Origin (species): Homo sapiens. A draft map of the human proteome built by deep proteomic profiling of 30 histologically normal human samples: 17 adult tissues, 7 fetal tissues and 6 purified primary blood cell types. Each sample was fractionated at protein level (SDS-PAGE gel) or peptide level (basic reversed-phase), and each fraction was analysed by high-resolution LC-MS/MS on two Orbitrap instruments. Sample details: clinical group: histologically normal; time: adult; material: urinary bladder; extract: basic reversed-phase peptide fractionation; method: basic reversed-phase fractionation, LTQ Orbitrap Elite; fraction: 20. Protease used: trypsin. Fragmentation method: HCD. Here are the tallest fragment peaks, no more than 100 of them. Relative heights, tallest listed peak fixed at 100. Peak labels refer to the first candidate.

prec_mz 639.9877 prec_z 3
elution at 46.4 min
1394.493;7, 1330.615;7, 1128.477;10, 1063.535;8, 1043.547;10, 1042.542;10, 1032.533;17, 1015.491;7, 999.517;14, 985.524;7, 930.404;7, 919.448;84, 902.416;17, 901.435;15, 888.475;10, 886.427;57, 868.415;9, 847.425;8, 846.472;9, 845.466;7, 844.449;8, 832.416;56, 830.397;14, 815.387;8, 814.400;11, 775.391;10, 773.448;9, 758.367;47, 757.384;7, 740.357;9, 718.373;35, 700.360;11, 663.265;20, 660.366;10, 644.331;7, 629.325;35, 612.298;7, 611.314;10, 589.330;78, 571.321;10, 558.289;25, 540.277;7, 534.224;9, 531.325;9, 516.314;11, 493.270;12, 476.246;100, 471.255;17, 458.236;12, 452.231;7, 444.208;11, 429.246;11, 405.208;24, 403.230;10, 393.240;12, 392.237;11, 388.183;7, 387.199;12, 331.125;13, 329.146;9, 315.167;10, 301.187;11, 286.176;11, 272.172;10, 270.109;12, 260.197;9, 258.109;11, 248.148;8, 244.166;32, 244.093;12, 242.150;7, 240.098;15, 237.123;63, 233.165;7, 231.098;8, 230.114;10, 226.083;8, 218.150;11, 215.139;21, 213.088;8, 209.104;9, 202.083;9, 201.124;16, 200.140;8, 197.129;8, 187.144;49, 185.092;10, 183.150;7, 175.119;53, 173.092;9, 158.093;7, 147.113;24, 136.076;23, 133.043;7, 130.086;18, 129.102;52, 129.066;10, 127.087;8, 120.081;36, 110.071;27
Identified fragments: 158.093 y(1)-NH3, 173.092 AT internal, 175.119 y(1), 200.140 b(2), 201.124 LS internal, 202.083 SN internal, 213.088 TE-H2O internal, 226.083 NE-H2O internal, 230.114 y(4)-NH3(2+), 231.098 TE internal, 242.150 QL internal, 244.093 NE internal, 258.109 QQ(+0.98) internal, 286.176 LAT internal, 301.187 b(3), 315.167 b(6)(2+), 329.146 QQ(+0.98)A internal, 331.125 SNE internal, 387.199 y(3)-H2O, 388.183 y(3)-NH3, 405.208 y(3), 429.246 b(4), 444.208 LSNE internal, 458.236 y(4)-H2O, 476.246 y(4), 540.277 b(5)-H2O, 558.289 b(5), 571.321 y(5)-H2O, 589.330 y(5), 611.314 b(6)-H2O, 612.298 b(6)-NH3, 629.325 b(6), 700.360 y(6)-H2O, 718.373 y(6), 740.357 b(7)-H2O, 757.384 b(14)(2+), 758.367 b(7), 814.400 y(7)-H2O, 815.387 y(7)-NH3, 832.416 y(7), 868.415 b(8)-H2O, 886.427 b(8), 901.435 y(8)-H2O, 902.416 y(8)-NH3, 919.448 y(8), 999.517 b(9), 1032.533 y(9)
Call: KATQQ(+0.98)AEQLSNELATER
P(correct): 0.85
Other contenders: KATQ(+0.98)QAEQLSNELATER, probability 0.15
Modifications: deamidation on Q5 | Formula: C78H132N24O32 | Precursor mass error: -1.4 ppm | Matched intensity: 56% | Bonds covered: 14 of 16 | From protein: Myosin-11 (MYH11, P35749) | Protein positions: 1761-1777 | Taxon: Homo sapiens